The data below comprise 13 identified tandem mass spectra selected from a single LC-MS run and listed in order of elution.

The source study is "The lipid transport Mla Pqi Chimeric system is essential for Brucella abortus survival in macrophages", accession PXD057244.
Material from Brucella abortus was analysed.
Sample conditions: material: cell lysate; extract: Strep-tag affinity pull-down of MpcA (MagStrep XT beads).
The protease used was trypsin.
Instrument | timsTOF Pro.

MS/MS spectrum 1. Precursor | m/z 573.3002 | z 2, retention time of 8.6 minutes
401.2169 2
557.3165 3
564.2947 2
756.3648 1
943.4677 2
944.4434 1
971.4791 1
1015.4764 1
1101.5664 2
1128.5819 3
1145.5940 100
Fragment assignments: 401.2169 (y3), 557.3165 (y4), 971.4791 (b9), 756.3648 (y6-NH3), 943.4677 (y8-H2O), 944.4434 (y8-NH3), 1015.4764 (y9-NH3), 564.2947 (prec-H2O++), 1145.5940 (prec)
Proposed sequence: LASTTDRPER - good
Precursor error: +1.9 ppm
Source protein: Hbd, 3-hydroxybutyryl-CoA dehydrogenase (hbd, Q57AT5)
Position in protein: 126-135
Stretches of unproven order: L1-D6, P8-E9

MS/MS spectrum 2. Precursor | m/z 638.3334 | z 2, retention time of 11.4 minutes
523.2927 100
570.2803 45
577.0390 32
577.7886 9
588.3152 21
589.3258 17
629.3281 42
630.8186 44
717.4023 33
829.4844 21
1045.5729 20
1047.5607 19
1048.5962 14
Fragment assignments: 588.3152 (y5), 829.4844 (y7), 1045.5729 (y9), 523.2927 (y9++), 629.3281 (prec-H2O++)
Proposed sequence: TEESLKQGVER - good
Precursor error: +4.4 ppm
Source protein: Succinate dehydrogenase flavoprotein subunit (sdhA, Q57AZ4)
Position in protein: 490-500
Stretches of unproven order: T1-E2, E3-S4, L5-K6, Q7-R11

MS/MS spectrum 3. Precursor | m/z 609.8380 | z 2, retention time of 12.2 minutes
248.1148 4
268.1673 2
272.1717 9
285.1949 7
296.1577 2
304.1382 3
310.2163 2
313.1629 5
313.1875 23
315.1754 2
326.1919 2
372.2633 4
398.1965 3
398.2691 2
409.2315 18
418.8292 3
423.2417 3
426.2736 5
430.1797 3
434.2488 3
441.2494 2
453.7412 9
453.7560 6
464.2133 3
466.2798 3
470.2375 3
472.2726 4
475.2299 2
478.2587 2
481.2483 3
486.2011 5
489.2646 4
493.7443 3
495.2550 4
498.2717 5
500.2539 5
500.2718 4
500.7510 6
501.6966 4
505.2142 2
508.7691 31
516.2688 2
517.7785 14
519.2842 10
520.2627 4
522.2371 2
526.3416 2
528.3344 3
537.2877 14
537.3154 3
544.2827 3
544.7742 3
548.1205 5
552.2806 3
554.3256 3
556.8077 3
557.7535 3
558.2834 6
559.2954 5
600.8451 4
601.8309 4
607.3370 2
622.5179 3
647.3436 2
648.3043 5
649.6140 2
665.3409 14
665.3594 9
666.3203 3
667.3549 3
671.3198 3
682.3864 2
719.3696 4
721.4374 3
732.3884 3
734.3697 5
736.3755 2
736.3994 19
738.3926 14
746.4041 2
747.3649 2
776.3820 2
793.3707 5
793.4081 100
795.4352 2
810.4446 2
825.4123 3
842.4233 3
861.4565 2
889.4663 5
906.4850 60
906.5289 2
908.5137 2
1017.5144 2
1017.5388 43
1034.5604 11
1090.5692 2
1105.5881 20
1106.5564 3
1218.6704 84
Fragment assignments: 272.1717 (y2), 409.2315 (y3), 537.2877 (y4), 665.3409 (y5), 736.3755 (y6), 793.4081 (y7), 906.4850 (y8), 453.7560 (y8++), 1034.5604 (y9), 517.7785 (y9++), 1105.5881 (y10), 313.1875 (b3), 426.2736 (b4), 554.3256 (b6), 682.3864 (b7), 810.4446 (b8), 520.2627 (y4-NH3), 719.3696 (y6-NH3), 776.3820 (y7-NH3), 889.4663 (y8-NH3), 1017.5144 (y9-NH3), 544.7742 (y10-NH3++), 296.1577 (b3-NH3), 665.3594 (b7-NH3), 285.1949 (a3), 600.8451 (prec-H2O++), 1218.6704 (prec)
Proposed sequence: LAQIGAQQHPR - firm
Precursor error: -1.2 ppm
Source protein: Hypothetical peptidase (BruAb1_1746, Q57BC0)
Position in protein: 56-66
Stretches of unproven order: P10-R11

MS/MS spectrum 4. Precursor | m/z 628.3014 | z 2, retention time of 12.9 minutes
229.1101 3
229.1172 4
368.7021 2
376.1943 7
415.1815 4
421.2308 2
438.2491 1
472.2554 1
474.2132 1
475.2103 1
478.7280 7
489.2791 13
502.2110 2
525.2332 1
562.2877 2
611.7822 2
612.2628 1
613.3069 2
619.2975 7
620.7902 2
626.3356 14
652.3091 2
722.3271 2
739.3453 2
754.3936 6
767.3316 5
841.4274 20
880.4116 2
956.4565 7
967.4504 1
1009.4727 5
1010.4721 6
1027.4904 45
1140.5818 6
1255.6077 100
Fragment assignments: 376.1943 (y3), 489.2791 (y4), 626.3356 (y5), 754.3936 (y6), 841.4274 (y7), 956.4565 (y8), 478.7280 (y8++), 1027.4904 (y9), 1140.5818 (y10), 229.1172 (b2), 415.1815 (b4), 502.2110 (b5), 767.3316 (b7), 880.4116 (b8), 967.4504 (b9), 472.2554 (y4-NH3), 368.7021 (y6-H2O++), 1009.4727 (y9-H2O), 1010.4721 (y9-NH3), 562.2877 (y10-NH3++), 612.2628 (b6-H2O), 619.2975 (prec-H2O++), 1255.6077 (prec)
Proposed sequence: DIADSQHLSNR - good
Precursor error: -5.6 ppm
Source protein: PepF, oligoendopeptidase F (pepF, Q57A02)
Position in protein: 274-284
Stretches of unproven order: N10-R11

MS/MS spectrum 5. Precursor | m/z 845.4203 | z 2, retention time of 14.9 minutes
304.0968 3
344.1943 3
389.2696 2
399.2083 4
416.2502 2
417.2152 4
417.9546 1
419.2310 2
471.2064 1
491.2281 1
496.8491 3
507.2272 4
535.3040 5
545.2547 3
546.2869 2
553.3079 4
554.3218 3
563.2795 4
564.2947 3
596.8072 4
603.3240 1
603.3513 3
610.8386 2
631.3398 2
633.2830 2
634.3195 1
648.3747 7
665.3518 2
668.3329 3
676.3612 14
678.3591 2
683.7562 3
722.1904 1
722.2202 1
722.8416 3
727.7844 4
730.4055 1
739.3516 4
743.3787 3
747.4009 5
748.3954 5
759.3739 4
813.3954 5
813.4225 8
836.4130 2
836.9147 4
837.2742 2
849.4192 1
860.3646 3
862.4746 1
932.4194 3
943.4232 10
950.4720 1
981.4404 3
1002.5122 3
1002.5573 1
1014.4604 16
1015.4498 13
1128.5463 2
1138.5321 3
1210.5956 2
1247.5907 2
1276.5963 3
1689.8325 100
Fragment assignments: 416.2502 (y4), 553.3079 (y5), 668.3329 (y6), 943.4232 (y9), 1014.4604 (y10), 759.3739 (y14++), 563.2795 (b5), 676.3612 (b6), 747.4009 (b7), 535.3040 (y5-H2O), 836.4130 (prec-H2O++)
Proposed sequence: TADKFIAGM[+15.9949]ADHPATK - good
Precursor error: +4.0 ppm
Source protein: UPF0173 metal-dependent hydrolase BruAb2_0628 (BruAb2_0628, Q577Z5)
Position in protein: 208-223
Stretches of unproven order: T1-A2, D3-F5, G8-A10, P13-K16

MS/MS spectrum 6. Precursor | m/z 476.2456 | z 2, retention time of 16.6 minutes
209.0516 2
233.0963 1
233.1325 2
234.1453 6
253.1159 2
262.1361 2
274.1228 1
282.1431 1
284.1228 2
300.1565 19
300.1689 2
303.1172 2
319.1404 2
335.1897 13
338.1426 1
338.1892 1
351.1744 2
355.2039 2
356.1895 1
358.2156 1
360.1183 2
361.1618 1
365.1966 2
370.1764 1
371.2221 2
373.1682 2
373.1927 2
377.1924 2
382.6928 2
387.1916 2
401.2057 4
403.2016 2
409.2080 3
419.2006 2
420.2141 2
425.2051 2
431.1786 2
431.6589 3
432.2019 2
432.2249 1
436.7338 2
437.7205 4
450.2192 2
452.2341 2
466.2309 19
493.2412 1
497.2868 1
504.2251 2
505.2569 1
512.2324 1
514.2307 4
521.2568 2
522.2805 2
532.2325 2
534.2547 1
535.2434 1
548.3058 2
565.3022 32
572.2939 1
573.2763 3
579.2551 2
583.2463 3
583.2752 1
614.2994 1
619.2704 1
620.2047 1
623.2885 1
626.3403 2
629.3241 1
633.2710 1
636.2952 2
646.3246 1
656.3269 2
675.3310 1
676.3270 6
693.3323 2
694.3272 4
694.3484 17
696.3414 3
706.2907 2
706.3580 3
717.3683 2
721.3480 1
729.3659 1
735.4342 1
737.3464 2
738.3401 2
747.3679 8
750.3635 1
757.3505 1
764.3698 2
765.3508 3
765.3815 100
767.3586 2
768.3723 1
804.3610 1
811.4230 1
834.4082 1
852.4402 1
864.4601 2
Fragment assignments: 234.1453 (y2), 335.1897 (y3), 466.2309 (y4), 565.3022 (y5), 694.3484 (y6), 765.3815 (y7), 864.4601 (y8), 387.1916 (b4), 676.3270 (y6-H2O), 747.3679 (y7-H2O), 233.0963 (int. MT), 282.1431 (int. VAE-H2O), 300.1565 (int. VAE)
Proposed sequence: SVAEVMTSK - firm
Precursor error: +2.5 ppm
Source protein: CBS domain protein (BruAb1_1258, Q57CN8)
Position in protein: 71-79
Stretches of unproven order: S8-K9

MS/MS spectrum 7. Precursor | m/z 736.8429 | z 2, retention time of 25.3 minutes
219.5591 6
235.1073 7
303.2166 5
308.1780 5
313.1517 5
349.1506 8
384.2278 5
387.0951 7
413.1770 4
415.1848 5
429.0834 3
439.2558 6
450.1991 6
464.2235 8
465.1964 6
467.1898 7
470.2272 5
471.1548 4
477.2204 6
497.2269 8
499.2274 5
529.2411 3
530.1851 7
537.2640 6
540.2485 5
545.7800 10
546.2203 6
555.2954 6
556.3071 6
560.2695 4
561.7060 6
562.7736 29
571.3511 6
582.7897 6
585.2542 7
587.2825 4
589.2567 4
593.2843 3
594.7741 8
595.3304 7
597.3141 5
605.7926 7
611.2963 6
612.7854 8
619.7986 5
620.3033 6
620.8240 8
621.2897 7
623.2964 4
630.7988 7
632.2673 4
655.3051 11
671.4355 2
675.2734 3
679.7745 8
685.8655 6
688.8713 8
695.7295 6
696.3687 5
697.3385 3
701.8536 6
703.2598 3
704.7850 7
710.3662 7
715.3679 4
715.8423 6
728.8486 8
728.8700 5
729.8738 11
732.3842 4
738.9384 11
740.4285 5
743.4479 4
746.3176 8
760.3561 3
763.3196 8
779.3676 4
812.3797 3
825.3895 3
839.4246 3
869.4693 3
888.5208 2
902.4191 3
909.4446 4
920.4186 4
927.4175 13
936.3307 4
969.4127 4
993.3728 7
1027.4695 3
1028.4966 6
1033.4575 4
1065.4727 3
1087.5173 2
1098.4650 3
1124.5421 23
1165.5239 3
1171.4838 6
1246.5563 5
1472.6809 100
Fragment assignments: 303.2166 (y2), 710.3662 (y5), 825.3895 (y6), 1027.4695 (y8), 1124.5421 (y9), 562.7736 (y9++), 619.7986 (y10++), 655.3051 (y11++), 235.1073 (b2), 349.1506 (b3), 763.3196 (b7), 529.2411 (b5-H2O), 1472.6809 (prec), 620.3033 (y10++ isotope)
Proposed sequence: YANPTTDMFEKR - firm
Precursor error: -3.6 ppm
Source protein: O-succinylhomoserine sulfhydrylase (metZ, Q57F53)
Position in protein: 62-73
Stretches of unproven order: M8-E10, K11-R12

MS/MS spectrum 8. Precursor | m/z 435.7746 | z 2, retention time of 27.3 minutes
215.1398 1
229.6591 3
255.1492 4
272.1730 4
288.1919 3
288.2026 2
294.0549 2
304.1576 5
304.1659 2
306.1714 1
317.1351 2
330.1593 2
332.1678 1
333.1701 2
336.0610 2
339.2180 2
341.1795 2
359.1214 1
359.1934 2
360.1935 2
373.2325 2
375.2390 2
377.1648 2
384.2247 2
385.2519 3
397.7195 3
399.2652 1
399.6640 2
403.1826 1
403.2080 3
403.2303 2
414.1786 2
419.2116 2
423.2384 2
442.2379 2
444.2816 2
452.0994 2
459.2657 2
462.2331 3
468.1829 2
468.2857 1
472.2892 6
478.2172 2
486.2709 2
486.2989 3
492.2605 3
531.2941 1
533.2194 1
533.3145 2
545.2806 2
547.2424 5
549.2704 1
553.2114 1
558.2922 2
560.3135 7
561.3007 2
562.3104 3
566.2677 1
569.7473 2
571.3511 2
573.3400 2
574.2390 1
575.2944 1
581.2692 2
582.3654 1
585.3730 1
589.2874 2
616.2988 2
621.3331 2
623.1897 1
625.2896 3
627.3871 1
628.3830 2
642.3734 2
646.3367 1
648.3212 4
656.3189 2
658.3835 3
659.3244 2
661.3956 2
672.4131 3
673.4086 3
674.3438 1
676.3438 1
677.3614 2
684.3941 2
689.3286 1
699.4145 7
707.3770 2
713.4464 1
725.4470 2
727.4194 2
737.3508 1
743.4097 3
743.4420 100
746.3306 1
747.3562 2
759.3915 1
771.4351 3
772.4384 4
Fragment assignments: 272.1730 (y2), 385.2519 (y3), 472.2892 (y4), 215.1398 (b2), 399.2652 (b4), 486.2989 (b5), 255.1492 (y2-NH3), 468.2857 (b5-H2O)
Proposed sequence: LTLASLPR - good
Precursor error: +1.4 ppm
Source protein: Error-prone DNA polymerase (dnaE2, Q57FU7)
Position in protein: 562-569
Stretches of unproven order: L1-T2, L3-A4, P7-R8

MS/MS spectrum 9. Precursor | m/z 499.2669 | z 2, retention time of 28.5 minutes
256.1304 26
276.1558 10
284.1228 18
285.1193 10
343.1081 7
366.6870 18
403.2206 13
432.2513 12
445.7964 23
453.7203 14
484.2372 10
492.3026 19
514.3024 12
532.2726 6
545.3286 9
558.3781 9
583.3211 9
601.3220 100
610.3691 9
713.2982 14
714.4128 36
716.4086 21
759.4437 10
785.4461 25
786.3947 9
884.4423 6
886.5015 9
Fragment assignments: 514.3024 (y4), 601.3220 (y5), 714.4128 (y6), 785.4461 (y7), 284.1228 (b3), 484.2372 (b5), 583.3211 (y5-H2O), 256.1304 (a3)
Proposed sequence: DPALSLPER - firm
Precursor error: -4.8 ppm
Source protein: Hydrogenobyrinate a,c-diamide synthase (cobB, Q57CK2)
Position in protein: 178-186
Stretches of unproven order: D1-P2, L6-R9

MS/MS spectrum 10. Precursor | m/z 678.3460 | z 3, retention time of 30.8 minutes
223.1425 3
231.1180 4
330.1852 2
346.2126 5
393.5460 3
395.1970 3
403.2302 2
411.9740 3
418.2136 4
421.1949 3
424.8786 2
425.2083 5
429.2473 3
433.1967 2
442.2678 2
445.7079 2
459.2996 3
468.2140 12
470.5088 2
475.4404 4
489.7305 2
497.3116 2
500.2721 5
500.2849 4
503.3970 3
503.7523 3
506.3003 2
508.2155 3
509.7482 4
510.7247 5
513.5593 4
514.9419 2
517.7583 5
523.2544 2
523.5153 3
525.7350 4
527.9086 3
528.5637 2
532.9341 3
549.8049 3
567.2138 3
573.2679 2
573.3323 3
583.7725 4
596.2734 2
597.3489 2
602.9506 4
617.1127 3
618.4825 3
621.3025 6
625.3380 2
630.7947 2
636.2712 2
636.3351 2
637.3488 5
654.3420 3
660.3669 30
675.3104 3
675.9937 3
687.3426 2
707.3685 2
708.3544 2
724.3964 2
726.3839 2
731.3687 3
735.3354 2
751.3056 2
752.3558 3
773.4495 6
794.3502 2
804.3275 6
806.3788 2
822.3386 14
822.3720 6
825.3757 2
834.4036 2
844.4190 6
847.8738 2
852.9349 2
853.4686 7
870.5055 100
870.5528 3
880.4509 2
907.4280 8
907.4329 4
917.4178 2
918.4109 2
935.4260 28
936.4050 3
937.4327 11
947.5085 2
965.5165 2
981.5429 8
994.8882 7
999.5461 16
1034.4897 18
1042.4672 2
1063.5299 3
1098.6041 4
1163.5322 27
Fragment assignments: 346.2126 (y3), 459.2996 (y4), 573.3323 (y5), 660.3669 (y6), 773.4495 (y7), 870.5055 (y8), 999.5461 (y9), 500.2721 (y9++), 1098.6041 (y10), 549.8049 (y10++), 636.2712 (b6), 751.3056 (b7), 822.3386 (b8), 935.4260 (b9), 468.2140 (b9++), 1034.4897 (b10), 517.7583 (b10++), 1163.5322 (b11), 630.7947 (b12++), 687.3426 (b13++), 844.4190 (b16++), 442.2678 (y4-NH3), 853.4686 (y8-NH3), 981.5429 (y9-H2O), 597.3489 (y11-H2O++), 804.3275 (b8-H2O), 917.4178 (b9-H2O), 918.4109 (b9-NH3), 573.2679 (b11-H2O++), 907.4280 (a9), 508.2155 (int. PHSDA), 621.3025 (int. PHSDAI)
Proposed sequence: EANPHSDAIVEPISNIAQK - firm
Precursor error: -3.1 ppm
Source protein: Hydroxyacid aldolase, hypothetical (BruAb1_0857, Q57DR1)
Position in protein: 186-204
Stretches of unproven order: E1-S6, A17-K19

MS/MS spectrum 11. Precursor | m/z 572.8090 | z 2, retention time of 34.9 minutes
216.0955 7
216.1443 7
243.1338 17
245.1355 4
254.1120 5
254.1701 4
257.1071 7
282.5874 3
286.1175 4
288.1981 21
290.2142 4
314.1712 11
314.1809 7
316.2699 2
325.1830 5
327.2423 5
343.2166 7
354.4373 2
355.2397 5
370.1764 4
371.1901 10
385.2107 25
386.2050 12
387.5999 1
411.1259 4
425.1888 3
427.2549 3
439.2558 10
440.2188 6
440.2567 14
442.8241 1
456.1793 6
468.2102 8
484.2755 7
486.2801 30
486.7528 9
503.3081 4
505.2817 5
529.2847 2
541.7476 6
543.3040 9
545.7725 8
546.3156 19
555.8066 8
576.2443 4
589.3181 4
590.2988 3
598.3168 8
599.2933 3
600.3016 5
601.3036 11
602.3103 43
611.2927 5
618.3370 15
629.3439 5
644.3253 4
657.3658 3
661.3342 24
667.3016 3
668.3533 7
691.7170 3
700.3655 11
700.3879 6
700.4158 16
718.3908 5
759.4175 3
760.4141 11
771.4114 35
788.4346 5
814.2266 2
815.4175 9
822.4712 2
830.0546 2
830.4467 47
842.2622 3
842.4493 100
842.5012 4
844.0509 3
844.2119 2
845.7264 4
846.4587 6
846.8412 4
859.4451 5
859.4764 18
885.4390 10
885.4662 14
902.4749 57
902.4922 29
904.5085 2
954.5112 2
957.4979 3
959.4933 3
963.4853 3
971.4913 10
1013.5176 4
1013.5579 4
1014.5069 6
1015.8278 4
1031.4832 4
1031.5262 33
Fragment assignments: 760.4141 (y6), 902.4749 (y8), 1031.5262 (y9), 243.1338 (b2), 314.1712 (b3), 385.2107 (b4), 629.3439 (y5-NH3), 885.4662 (y8-NH3), 1013.5176 (y9-H2O), 1014.5069 (y9-NH3)
Proposed sequence: LEAANREVSR - good
Precursor error: +3.3 ppm
Source protein: DUF4164 domain-containing protein (BruAb1_1710, Q57BF5)
Position in protein: 66-75
Stretches of unproven order: N5-R10

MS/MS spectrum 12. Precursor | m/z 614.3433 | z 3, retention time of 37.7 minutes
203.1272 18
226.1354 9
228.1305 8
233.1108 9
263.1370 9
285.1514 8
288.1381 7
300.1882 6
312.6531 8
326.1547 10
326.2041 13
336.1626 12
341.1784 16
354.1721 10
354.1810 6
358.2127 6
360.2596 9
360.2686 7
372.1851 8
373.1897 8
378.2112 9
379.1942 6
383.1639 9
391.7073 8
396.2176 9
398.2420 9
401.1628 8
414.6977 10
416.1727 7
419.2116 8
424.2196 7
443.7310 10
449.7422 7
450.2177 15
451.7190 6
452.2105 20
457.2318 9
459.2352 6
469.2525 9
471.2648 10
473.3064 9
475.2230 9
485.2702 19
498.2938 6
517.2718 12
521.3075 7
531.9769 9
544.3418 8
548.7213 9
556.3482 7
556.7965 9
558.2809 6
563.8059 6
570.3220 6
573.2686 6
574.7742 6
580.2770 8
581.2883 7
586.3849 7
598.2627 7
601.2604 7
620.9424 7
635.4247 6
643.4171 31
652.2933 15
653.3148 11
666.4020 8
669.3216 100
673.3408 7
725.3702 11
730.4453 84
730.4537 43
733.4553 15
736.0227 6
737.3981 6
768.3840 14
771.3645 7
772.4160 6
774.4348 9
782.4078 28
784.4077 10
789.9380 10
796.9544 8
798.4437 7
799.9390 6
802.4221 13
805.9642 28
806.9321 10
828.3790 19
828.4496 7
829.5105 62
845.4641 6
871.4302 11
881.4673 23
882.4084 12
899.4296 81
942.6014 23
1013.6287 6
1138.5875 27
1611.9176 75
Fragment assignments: 473.3064 (y4), 586.3849 (y5), 643.4171 (y6), 730.4453 (y7), 829.5105 (y8), 942.6014 (y9), 1013.6287 (y10), 805.9642 (y15++), 828.3790 (b7), 414.6977 (b7++), 899.4296 (b8), 450.2177 (b8++), 796.9544 (y15-H2O++), 882.4084 (b8-NH3), 871.4302 (a8), 341.1784 (int. PKD), 372.1851 (int. SGIN), 398.2420 (int. GINI), 669.3216 (int. PKDEQA)
Proposed sequence: VMPKDEQALVSGINIVK - firm
Precursor error: -2.6 ppm
Source protein: Large ribosomal subunit protein uL24 (rplX, Q57CR9)
Position in protein: 27-43
Stretches of unproven order: V1-M2, P3-Q7, N14-K17

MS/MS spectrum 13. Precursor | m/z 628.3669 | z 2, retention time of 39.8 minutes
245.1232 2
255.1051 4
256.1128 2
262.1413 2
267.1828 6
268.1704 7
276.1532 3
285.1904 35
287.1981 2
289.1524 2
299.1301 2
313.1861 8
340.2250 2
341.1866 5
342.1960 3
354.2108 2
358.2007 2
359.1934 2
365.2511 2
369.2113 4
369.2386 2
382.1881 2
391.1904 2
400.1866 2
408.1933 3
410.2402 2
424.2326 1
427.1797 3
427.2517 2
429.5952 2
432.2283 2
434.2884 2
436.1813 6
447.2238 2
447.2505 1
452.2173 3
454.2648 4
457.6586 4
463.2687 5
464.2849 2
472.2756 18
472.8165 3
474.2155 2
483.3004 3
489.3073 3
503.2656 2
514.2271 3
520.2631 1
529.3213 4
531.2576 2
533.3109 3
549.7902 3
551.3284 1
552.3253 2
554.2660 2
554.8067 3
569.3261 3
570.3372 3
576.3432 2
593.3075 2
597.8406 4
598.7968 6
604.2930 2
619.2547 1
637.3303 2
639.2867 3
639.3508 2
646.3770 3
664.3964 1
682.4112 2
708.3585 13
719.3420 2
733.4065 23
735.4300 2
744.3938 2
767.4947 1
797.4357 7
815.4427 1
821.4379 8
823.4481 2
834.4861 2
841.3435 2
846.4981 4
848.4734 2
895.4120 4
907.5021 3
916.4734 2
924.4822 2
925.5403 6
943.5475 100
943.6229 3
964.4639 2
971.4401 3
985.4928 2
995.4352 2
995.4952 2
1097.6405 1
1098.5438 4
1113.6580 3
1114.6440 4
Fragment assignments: 262.1413 (y2), 646.3770 (y6), 733.4065 (y7), 846.4981 (y8), 943.5475 (y9), 472.2756 (y9++), 1113.6580 (y11), 313.1861 (b4), 410.2402 (b5), 358.2007 (y3-NH3), 925.5403 (y9-H2O), 463.2687 (y9-H2O++), 285.1904 (a4), 359.1934 (int. LSAS), 369.2113 (int. PLSA), 569.3261 (int. PLSASL)
Proposed sequence: AAGIPLSASLLDK - firm
Precursor error: +0.7 ppm
Source protein: Hydrolase, haloacid dehalogenase-like family (BruAb1_0511, Q57EN2)
Position in protein: 61-73
Stretches of unproven order: G3-I4, A8-L11, D12-K13